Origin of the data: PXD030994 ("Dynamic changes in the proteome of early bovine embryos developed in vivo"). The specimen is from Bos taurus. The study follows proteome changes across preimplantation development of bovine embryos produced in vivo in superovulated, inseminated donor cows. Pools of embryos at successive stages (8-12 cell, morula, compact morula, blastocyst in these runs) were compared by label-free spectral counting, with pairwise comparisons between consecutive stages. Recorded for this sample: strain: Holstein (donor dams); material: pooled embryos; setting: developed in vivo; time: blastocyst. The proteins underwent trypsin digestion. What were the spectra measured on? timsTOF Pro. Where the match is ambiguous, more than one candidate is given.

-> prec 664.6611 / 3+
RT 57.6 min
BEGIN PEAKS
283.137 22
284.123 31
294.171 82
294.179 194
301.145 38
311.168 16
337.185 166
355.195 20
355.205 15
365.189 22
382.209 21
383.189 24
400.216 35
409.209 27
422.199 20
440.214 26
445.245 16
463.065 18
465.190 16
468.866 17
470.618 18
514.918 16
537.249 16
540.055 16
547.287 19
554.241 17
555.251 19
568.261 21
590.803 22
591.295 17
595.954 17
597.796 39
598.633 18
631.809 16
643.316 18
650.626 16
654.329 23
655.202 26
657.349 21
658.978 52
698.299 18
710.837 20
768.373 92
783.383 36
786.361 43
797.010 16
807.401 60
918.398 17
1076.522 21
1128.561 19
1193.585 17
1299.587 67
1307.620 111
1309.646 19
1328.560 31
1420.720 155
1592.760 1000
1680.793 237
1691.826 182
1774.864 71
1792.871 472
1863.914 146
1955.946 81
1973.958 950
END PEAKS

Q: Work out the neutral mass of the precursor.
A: 1990.961 Da = 3 × (m/z − 1.00728).

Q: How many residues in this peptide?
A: Number of residues: 18.

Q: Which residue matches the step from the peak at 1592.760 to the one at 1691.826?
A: The separation is 99.066, consistent with valine (V) at residue mass 99.068.

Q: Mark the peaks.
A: 283.137: b3-H2O, 284.123: b3-NH3, 294.179: y2, 301.145: b3, 382.209: b4-H2O, 383.189: b4-NH3, 400.216: b4, 409.209: y3, 440.214: b5-NH3, 658.978: prec-NH3+++, 768.373: y13++, 783.383: b15-H2O++, 807.401: y7, 1193.585: y10, 1307.620: y11, 1420.720: y12, 1592.760: y14, 1680.793: b16-H2O, 1691.826: y15, 1774.864: y16-H2O, 1792.871: y16, 1863.914: y17

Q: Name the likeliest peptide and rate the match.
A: QATVGDINTERPGMLDFK
Conf.: very high, 99%
Other candidates: -

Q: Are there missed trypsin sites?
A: Missed cleavages: none.

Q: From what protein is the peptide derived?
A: Acyl-CoA-binding protein (DBI, P07107), residues 34 to 51.